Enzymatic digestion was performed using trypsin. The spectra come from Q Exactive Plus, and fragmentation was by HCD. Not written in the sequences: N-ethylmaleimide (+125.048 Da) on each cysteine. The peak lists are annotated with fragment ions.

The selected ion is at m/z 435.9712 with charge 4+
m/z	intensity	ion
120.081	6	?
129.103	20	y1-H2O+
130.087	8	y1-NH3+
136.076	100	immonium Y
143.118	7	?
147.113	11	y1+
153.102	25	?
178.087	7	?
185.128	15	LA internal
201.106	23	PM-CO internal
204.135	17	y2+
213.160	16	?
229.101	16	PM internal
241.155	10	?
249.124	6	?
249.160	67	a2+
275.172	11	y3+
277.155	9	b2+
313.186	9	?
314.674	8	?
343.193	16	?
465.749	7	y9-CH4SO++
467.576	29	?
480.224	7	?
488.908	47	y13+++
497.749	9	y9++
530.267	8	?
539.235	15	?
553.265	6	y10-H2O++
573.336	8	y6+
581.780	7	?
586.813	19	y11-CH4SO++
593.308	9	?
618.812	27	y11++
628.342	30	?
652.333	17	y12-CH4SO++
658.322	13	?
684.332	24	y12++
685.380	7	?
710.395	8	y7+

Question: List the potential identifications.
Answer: LYPMIEHM[+15.9949]HANLAGK
Assignment confidence: 0.98